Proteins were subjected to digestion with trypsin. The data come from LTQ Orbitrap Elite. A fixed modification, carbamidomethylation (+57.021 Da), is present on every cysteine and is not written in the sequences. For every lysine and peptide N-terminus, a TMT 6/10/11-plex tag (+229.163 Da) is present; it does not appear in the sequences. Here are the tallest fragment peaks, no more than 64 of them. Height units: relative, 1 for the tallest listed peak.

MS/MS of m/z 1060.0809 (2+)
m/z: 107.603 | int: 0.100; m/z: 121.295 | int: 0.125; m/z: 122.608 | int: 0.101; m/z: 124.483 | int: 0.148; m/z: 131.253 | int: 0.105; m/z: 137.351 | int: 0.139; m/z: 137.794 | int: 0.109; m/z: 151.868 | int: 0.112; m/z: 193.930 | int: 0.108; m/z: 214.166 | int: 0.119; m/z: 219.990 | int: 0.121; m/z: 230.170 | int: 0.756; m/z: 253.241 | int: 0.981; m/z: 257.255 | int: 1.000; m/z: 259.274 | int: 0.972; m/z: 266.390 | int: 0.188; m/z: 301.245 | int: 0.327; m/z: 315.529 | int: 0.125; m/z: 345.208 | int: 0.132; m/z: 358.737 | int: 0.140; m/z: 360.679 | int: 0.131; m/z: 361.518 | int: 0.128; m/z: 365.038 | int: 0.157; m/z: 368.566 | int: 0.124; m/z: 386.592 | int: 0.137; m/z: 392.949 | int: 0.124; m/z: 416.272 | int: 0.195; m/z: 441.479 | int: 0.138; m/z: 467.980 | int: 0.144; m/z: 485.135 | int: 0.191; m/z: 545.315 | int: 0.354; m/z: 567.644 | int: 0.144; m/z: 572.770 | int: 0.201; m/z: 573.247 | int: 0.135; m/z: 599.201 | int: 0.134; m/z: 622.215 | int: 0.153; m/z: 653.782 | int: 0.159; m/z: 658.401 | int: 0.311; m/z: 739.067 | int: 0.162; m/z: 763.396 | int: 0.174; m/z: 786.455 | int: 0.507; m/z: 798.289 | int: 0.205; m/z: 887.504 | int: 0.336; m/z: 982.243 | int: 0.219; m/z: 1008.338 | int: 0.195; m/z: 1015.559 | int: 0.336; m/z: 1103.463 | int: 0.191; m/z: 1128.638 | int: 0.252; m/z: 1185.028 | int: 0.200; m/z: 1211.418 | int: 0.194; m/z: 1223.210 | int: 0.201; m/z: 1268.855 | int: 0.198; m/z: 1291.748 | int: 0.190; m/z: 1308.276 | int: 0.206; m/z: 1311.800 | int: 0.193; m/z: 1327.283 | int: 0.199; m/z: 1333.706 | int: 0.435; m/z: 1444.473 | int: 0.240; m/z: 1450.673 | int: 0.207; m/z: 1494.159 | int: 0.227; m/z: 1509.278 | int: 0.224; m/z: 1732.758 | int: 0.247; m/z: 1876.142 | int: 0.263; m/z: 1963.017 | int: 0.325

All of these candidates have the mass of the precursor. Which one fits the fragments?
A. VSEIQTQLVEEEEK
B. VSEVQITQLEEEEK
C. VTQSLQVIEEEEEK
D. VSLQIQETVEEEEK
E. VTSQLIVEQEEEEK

Answer: A
Matching the b and y ions to the spectrum gives 9 for A, 3 for B, 1 for C, 3 for D and 1 for E.

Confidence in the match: almost certain, 99%
Fragment annotation:
230.170	tag ion
786.455	b5
1333.706	y9
545.315	b3
1015.559	b7
887.504	b6
301.245	a1
658.401	b4
1128.638	b8
416.272	b2
763.396	y4